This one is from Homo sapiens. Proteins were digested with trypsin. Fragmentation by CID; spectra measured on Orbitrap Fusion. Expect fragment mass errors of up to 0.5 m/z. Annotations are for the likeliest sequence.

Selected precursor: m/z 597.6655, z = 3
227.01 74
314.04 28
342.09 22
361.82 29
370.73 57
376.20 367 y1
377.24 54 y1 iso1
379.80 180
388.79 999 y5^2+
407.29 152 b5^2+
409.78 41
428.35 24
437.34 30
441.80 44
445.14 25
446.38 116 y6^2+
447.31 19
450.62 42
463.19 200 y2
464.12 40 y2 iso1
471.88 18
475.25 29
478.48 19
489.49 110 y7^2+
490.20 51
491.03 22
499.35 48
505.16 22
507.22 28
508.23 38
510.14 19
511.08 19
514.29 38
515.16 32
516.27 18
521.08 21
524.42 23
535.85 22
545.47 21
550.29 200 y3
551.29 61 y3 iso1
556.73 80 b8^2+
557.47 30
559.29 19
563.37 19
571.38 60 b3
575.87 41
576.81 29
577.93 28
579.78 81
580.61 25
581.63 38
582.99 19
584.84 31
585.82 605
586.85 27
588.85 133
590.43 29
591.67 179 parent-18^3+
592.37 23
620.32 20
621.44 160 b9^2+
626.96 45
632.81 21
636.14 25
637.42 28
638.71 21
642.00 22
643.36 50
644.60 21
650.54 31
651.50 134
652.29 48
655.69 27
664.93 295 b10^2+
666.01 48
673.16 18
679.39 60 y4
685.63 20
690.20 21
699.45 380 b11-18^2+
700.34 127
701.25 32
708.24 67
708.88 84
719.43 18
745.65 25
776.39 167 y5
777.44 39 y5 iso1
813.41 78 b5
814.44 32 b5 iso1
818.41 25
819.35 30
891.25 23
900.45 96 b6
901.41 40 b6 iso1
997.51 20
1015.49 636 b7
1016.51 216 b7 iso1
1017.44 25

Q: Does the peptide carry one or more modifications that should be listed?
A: Yes, the peptide carries a TMT 6/10/11-plex tag on the N-terminus and a TMT 6/10/11-plex tag on K12.

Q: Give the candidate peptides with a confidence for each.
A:
1. [TMT6plex]-LLDELSDPESSK[TMT6plex] | 0.99

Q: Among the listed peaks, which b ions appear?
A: b3, b5, b6, b7, b8, b9 and b10.

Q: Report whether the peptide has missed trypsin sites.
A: None.

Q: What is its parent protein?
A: DmX-like protein 2 (DMXL2, Q8TDJ6), residues 802 to 813.